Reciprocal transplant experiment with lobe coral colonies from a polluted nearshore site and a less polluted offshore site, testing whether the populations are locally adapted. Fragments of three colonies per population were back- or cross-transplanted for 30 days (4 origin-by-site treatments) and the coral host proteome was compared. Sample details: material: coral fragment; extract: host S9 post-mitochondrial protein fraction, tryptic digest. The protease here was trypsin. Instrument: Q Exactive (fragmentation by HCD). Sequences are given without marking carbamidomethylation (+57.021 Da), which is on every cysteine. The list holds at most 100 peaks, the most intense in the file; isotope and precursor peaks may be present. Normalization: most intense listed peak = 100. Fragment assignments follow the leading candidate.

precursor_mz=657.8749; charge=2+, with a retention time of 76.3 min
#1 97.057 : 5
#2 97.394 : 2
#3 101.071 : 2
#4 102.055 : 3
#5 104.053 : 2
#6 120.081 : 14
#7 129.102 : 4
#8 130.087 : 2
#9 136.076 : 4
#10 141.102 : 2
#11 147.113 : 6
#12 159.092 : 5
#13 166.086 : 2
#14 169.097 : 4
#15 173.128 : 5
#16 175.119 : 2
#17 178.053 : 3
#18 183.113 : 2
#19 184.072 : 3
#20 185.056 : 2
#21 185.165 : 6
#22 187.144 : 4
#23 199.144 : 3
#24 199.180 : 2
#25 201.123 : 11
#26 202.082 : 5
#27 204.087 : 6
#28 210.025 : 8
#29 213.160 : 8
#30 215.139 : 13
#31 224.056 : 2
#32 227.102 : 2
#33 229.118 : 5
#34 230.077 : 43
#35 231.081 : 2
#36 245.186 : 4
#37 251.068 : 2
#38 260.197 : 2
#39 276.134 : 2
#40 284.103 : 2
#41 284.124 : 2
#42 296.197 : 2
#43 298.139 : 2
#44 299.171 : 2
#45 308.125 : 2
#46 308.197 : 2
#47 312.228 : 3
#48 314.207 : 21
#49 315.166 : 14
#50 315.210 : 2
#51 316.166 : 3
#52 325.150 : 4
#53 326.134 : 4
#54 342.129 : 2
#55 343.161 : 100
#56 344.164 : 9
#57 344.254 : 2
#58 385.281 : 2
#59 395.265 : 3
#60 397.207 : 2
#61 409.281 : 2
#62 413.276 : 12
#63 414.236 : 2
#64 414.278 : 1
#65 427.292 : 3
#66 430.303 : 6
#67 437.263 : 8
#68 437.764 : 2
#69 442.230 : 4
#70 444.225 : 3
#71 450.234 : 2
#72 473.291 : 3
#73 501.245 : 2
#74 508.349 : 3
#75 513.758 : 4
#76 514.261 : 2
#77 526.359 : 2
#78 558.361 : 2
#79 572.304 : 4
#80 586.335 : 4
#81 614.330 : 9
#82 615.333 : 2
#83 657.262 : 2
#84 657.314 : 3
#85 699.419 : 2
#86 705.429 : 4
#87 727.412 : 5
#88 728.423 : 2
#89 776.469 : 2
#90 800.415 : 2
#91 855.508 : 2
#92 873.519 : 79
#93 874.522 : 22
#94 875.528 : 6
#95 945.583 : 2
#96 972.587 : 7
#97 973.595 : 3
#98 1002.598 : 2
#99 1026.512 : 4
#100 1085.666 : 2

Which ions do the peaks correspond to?
147.113	y1+ +K
260.197	y2+ +L
430.303	y4+ +GL
558.361	y5+ +Q
705.429	y6+ +F
776.469	y7+ +A
873.519	y8+ +P
437.263	y8++
972.587	y9+ +V
1085.666	y10+ +L
230.077	b2+ +ND
343.161	b3+ +L
442.230	b4+ +V
129.102	y1-H2O+
130.087	y1-NH3+
413.276	y4-NH3+
325.150	b3-H2O+
326.134	b3-NH3+
202.082	a2+
315.166	a3+
414.236	a4+
141.102	internal-PA-CO
169.097	internal-PA
185.165	internal-LV-CO
201.123	internal-DL-CO
213.160	internal-LV
229.118	internal-DL
276.134	internal-FQ
299.171	internal-QGL
316.166	internal-PAF
444.225	internal-PAFQ
501.245	internal-PAFQG
614.330	internal-PAFQGL
101.071	immonium Q
120.081	immonium F
231.081	b2+ 13C
344.164	b3+ 13C
414.278	y4-NH3+ 13C
437.764	y8++ 13C
615.333	internal-PAFQGL 13C
874.522	y8+ 13C
875.528	y8+ 13C2
973.595	y9+ 13C

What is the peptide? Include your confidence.
NDLVPAFQGLLK 99%

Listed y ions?
y1, y2, y4, y5, y6, y7, y8, y9 and y10.

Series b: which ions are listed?
b2, b3 and b4.

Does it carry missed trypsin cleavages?
None were missed.